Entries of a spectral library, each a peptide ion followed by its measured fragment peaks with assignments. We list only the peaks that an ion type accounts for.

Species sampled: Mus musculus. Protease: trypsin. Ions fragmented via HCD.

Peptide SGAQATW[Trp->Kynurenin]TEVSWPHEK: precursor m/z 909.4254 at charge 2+
101.071; 221 = imm. Q
110.071; 83 = imm. H
129.065; 50 = GA internal
129.102; 44 = y1-H2O
145.060; 149 = b2
147.112; 39 = y1
155.081; 34 = AT-H2O internal
172.108; 35 = AQ-CO internal
173.092; 37 = AT internal
200.102; 213 = AQ internal
216.097; 270 = b3
235.118; 200 = PH internal
257.123; 53 = GAQ internal
258.144; 39 = y2-H2O
267.108; 38 = HE internal
276.155; 82 = y2
292.129; 43 = TW[Trp->Kynurenin] internal
316.161; 32 = a4
327.129; 265 = b4-NH3
344.156; 160 = b4
364.161; 64 = PHE internal
397.182; 41 = b5-H2O
398.166; 130 = b5-NH3
413.213; 138 = y3
415.193; 147 = b5
492.256; 70 = y4-H2O
498.229; 75 = b6-H2O
510.266; 999 = y4
516.239; 53 = b6
696.345; 103 = y5
783.377; 227 = y6
882.445; 129 = y7
1011.487; 108 = y8
1112.535; 215 = y9
1285.582; 75 = y10-NH3
1302.608; 171 = y10
1385.645; 38 = y11-H2O
1403.655; 305 = y11
1456.677; 36 = y12-H2O
1474.690; 171 = y12
Conf.: 0.90

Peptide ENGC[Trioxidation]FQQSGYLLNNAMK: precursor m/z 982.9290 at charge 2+
101.071; 130 = imm. Q
120.081; 640 = imm. F
129.102; 210 = y1-H2O
130.086; 165 = y1-NH3
136.076; 131 = imm. Y
147.113; 345 = y1
226.083; 199 = b2-H2O
229.093; 125 = NN internal
244.093; 86 = b2
257.125; 122 = QQ internal
276.134; 176 = FQ internal
278.154; 324 = y2
283.104; 258 = b3-H2O
300.131; 137 = NNA internal
301.115; 229 = b3
326.146; 304 = QQS-H2O internal
344.157; 872 = QQS internal
349.191; 227 = y3
413.215; 86 = LNNA internal
434.098; 281 = b4-H2O
446.207; 72 = y4-NH3
452.109; 409 = b4
463.234; 398 = y4
560.250; 162 = y5-NH3
571.182; 201 = a5
577.277; 718 = y5
581.167; 213 = b5-H2O
599.176; 174 = b5
674.839; 104 = y12-H2O^2
690.361; 749 = y6
727.236; 74 = b6
803.446; 669 = y7
837.287; 75 = b7-H2O
966.509; 222 = y8
1023.530; 562 = y9
1093.535; 155 = y10-NH3
1110.562; 999 = y10
1220.609; 98 = y11-H2O
1221.597; 378 = y11-NH3
1238.621; 376 = y11
1349.655; 342 = y12-NH3
1366.680; 335 = y12
1513.754; 91 = y13
Conf.: 0.90